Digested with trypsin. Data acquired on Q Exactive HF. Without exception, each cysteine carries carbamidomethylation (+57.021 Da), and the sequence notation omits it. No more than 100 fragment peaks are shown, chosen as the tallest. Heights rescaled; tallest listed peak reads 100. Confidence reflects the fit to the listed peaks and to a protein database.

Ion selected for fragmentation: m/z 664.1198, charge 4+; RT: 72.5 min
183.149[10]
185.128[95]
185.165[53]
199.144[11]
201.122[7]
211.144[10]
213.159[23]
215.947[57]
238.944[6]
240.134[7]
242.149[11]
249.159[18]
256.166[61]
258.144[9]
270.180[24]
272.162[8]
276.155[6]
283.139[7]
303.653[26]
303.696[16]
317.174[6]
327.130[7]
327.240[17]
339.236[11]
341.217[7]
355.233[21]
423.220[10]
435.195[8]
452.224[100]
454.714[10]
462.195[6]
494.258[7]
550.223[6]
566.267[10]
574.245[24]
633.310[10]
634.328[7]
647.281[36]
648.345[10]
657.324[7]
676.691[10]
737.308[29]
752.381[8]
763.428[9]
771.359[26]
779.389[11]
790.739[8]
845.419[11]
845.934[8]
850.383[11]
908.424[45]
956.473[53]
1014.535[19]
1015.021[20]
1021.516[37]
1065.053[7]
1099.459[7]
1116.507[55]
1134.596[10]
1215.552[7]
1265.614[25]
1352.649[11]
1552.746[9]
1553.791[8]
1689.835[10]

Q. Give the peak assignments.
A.
276.155 y2 +EK
423.220 y3 +F
494.258 y4 +A
657.324 y5 +Y
771.359 y6 +N
908.424 y7 +H
454.714 y7(2+)
1021.516 y8 +I
1265.614 y10 +PF
633.310 y10(2+)
1352.649 y11 +S
1689.835 y14 +HSI
845.419 y14(2+)
1014.535 y17(2+) +PIK
676.691 y17(3+)
1065.053 y18(2+) +T
185.128 b2 +LA
256.166 b3 +A
355.233 b4 +V
258.144 y2-H2O
327.240 a4
242.149 internal AAV
270.180 internal AVV
272.162 internal VAT
339.236 internal PIK
341.217 internal AAVV

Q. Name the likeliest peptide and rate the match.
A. LAAVVATPIKHSISPFIHNYAFEK (0.99)